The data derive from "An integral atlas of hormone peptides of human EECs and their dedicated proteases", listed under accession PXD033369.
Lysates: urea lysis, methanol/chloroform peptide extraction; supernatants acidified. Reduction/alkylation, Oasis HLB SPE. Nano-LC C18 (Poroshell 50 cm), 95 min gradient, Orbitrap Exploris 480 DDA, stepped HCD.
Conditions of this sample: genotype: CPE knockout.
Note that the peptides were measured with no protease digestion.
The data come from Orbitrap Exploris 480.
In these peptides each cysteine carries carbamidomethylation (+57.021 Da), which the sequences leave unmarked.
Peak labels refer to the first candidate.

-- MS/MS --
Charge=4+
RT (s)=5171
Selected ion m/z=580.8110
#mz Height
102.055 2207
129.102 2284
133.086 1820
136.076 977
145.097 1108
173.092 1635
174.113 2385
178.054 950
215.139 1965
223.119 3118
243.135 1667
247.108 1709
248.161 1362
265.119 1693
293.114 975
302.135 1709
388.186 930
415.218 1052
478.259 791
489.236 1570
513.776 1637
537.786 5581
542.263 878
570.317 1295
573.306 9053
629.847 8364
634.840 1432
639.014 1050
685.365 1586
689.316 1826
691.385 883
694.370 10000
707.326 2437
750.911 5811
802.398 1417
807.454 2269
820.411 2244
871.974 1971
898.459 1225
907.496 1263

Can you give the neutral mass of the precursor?
M = (m/z − 1.00728) × 4 = 2319.215 Da.

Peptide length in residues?
Peptide length = 21 residues.

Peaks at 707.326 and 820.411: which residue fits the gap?
The match is leucine or isoleucine (L/I): gap 113.085, residue mass 113.084.

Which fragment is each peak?
  248.161 y2 +KT
  537.786 y10^2
  573.306 y11^2 +A
  629.847 y12^2 +L
  694.370 y13^2 +E
  750.911 y14^2 +L
  807.454 y15^2 +I
  871.974 y16^2 +E
  907.496 y17^2 +A
  639.014 y18^3 +T
  293.114 b2 +EY
  707.326 b6
  820.411 b7 +I
  685.365 y13-18^2
  388.186 b3-18
  489.236 b4-18
  689.316 b6-18
  802.398 b7-18
  102.055 a1
  265.119 a2
  145.097 TA-28 internal
  173.092 TA internal
  215.139 LT internal
  243.135 EI internal
  302.135 TAE internal
  415.218 LTAE internal
  136.076 Imm-Y

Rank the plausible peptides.
EYLTAEILELAGNAARDNKKT
Certainty: firm

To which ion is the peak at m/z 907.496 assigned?
You are looking at y17^2 at m/z 907.496, which corresponds to the last 17 residues (AEILELAGNAARDNKKT), charge 2+.

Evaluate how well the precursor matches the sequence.
Calc. m/z 580.8090, error +3.4 ppm.

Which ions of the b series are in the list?
b2, b6 and b7.